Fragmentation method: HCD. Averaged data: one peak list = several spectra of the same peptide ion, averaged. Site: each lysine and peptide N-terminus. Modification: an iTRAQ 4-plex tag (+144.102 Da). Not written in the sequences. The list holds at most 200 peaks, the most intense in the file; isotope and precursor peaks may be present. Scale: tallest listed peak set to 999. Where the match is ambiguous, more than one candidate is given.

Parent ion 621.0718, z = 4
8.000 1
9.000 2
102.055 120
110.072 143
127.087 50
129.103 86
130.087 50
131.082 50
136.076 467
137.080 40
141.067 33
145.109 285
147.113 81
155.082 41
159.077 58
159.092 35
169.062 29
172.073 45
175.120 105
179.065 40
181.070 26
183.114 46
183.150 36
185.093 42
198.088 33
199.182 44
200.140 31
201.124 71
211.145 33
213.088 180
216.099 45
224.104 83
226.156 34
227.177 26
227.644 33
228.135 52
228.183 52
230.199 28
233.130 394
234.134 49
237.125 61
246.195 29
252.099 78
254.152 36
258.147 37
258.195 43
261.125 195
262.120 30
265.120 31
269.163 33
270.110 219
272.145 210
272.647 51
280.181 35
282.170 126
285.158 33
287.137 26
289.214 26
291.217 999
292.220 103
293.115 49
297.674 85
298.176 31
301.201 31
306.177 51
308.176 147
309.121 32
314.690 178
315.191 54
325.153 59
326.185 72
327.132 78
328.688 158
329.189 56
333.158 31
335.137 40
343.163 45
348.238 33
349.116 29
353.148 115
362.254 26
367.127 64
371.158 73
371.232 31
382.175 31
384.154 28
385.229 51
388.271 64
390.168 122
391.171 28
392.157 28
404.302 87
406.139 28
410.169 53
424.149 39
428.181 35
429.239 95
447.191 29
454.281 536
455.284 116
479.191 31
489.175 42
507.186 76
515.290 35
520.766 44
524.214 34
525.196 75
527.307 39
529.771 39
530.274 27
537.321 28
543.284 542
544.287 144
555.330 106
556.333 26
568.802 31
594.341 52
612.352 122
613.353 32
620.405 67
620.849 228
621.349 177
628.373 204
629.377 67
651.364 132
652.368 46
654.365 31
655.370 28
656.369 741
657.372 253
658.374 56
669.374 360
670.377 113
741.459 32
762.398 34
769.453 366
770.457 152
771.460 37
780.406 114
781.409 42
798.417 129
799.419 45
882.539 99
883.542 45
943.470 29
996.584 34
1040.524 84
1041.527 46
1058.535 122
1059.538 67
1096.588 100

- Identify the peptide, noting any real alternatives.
  HFNILINGPDGTPYEGGTYK
Match probability: 0.99
Other possibilities: n/a

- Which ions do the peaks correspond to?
  y1 at 291.217; b4 at 656.369; b3 at 543.284; y2 at 454.281; Y immonium at 136.076; int. PY-CO at 233.130; b5 at 769.453; y5 at 669.374; tag ion at 145.109; b4 M+1 at 657.372; int. GPD at 270.110; b3^2+ at 272.145; a4 at 628.373; int. PY at 261.125; int. PD at 213.088; b4^2+ at 328.688; b5 M+1 at 770.457; b3 M+1 at 544.287; H immonium at 110.072; y5-H2O at 651.364; y6 at 798.417; b1 at 282.170; y4 at 612.352; y8 at 1058.535; int. PYE at 390.168; E immonium at 102.055; y2 M+1 at 455.284; y6-H2O at 780.406; y5 M+1 at 670.377; y3 at 555.330; y1 M+1 at 292.220; b6 at 882.539; b2 at 429.239; y4-H2O^2+ at 297.674; y8-H2O at 1040.524; int. GPDG at 327.132; int. PDGT at 371.158; y5-H2O^2+ at 326.185; a4 M+1 at 629.377; y8 M+1 at 1059.538; int. TY-CO at 237.125; int. GT at 159.077; b4^2+ M+1 at 329.189; b4 M+2 at 658.374; y4-H2O at 594.341; int. NI at 228.135; b3^2+ M+1 at 272.647; b5^2+ at 385.229; int. GT-CO at 131.082; int. GP-CO at 127.087; int. YE at 293.115; int. PY-CO M+1 at 234.134; y5-H2O M+1 at 652.368; y8-H2O M+1 at 1041.527; y6 M+1 at 799.419; b6 M+1 at 883.542; int. NG at 172.073; int. GGT at 216.099; int. IL-CO at 199.182; y8-H2O^2+ at 520.766; y6-H2O M+1 at 781.409; int. PD-CO at 185.093; int. GP at 155.082; Y immonium M+1 at 137.080; b8^2+ at 527.307; y8^2+ at 529.771; b5 M+2 at 771.460; a3 at 515.290; b7 at 996.584; int. ING at 285.158; int. GGT-H2O at 198.088; int. GT-H2O at 141.067; y2^2+ at 227.644; y3-H2O^2+ at 269.163; a5 at 741.459; y4 M+1 at 613.353; y4-H2O^2+ M+1 at 298.176; int. TY at 265.120; int. NI-CO at 200.140; int. FN at 262.120; y7-H2O at 943.470; int. PYEG at 447.191; int. PYE M+1 at 391.171; y3-H2O at 537.321; int. NGPD at 384.154; y8^2+ M+1 at 530.274; int. IL at 227.177; y3 M+1 at 556.333